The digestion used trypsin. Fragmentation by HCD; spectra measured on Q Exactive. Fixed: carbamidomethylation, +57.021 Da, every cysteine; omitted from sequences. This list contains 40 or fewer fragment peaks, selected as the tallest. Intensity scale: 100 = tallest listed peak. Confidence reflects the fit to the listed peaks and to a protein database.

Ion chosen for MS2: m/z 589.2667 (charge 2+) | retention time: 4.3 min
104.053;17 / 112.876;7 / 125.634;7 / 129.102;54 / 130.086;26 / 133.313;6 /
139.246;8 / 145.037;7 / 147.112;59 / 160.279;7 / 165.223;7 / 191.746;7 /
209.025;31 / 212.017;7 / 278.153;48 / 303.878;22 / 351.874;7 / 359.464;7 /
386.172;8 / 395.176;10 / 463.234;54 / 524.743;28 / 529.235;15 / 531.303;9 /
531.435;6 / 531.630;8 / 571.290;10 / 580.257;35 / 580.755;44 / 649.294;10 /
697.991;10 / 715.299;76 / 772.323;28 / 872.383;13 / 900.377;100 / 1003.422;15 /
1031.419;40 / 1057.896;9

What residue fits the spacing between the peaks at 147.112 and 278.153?
For a gap of 131.041, the match is methionine (M), with residue mass 131.040.

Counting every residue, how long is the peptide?
It contains 10 residues.

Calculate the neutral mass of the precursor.
Multiplying (m/z − 1.00728) by 2 gives a neutral mass of 1176.519 Da.

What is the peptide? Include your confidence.
ERQDADGQMK [99%]

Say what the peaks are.
M immonium	104.05
y1-H2O+	129.10
y1-NH3+	130.09
y1+	147.11
y2+	278.15
y4+	463.23
y9++	524.74
b4+	529.24
p-H2O++	580.26
p-NH3++	580.76
y6+	649.29
b6+	715.30
b7+	772.32
a8+	872.38
b8+	900.38
a9+	1003.42
b9+	1031.42

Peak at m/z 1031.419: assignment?
That's b9+ at m/z 1031.419, in other words the first 9 residues (ERQDADGQM), charge 1+.

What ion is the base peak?
It is b8+ at m/z 900.377: the first 8 residues (ERQDADGQ), charge 1+.

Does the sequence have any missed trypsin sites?
Number missed: 1, directly after R2.